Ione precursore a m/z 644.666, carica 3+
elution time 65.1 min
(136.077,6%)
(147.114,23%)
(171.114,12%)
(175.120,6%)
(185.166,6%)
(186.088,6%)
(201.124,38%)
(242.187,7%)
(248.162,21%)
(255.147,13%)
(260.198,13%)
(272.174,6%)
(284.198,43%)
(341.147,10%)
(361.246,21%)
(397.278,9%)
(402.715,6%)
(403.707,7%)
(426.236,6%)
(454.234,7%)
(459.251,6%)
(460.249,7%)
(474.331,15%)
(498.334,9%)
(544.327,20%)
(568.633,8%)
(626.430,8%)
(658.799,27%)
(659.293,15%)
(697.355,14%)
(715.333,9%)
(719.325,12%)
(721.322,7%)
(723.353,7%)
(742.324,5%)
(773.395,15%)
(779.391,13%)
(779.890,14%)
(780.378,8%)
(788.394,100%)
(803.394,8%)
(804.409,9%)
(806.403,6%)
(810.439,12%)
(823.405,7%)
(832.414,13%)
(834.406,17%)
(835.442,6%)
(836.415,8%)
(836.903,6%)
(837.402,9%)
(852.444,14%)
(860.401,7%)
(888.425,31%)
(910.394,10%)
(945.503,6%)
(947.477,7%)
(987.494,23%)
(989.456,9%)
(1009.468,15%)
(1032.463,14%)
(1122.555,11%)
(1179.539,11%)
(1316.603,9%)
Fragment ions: -
Possible sequences: no peptide assigned

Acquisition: Organism: Homo sapiens. The study asks how tyrosine phosphorylation of RIPK1 regulates TNF-induced cell death and inflammation. For the proteomics part, Flag-tagged human RIPK1 was overexpressed in HEK293T cells and immunoprecipitated to identify associated proteins, including candidate kinases, by LC-MS/MS of excised gel bands. The sample: strain: HEK293T; material: cells; genotype: overexpression of Flag-tagged human RIPK1; treatment: anti-Flag pull-down of Flag-RIPK1; extract: anti-Flag immunoprecipitate, in-gel tryptic digest. Enzyme: trypsin. Peptides were fragmented with HCD and the spectra were recorded on Orbitrap Fusion.